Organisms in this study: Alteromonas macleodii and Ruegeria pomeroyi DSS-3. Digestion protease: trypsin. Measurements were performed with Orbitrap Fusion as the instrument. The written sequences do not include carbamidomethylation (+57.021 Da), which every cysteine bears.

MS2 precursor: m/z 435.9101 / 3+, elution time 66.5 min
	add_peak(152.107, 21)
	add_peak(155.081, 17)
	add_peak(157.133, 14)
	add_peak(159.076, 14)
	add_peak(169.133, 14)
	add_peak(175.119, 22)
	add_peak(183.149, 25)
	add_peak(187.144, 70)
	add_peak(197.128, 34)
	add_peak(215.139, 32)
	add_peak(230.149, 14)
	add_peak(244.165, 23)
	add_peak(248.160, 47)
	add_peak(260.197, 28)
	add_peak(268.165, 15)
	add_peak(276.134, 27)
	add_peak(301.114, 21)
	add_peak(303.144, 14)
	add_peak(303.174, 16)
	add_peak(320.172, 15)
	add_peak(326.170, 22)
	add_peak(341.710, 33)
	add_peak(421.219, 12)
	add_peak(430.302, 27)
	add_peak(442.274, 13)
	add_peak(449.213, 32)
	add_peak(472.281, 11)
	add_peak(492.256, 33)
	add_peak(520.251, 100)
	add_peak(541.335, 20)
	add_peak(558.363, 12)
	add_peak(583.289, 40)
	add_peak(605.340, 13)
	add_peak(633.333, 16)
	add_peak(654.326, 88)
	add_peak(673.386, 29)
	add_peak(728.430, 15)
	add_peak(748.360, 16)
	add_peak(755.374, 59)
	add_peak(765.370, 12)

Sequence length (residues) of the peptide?
It has 11 residues.

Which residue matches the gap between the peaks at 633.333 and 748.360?
The separation is 115.027, consistent with aspartate (D) at residue mass 115.027.

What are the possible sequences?
1. YREAIDQGLLK	very strong

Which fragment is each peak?
187.144 is y3++ | 260.197 is y2 | 301.114 is internal DQG | 303.144 is b2-NH3 | 320.172 is b2 | 421.219 is a3 | 430.302 is y4 | 449.213 is b3 | 492.256 is a4 | 520.251 is b4 | 541.335 is y5-NH3 | 558.363 is y5 | 605.340 is a5 | 633.333 is b5 | 673.386 is y6 | 748.360 is b6

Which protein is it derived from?
Glutamate synthase [NADPH] large chain (gltB, Q5LLZ6, Ruegeria pomeroyi), residues 725 to 735.

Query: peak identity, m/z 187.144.
For m/z 187.144, the assignment is y3++: the last 3 residues (LLK), charge 2+.

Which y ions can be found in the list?
y2, y3, y4, y5 and y6.

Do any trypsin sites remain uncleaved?
Total missed: 1 (after R2).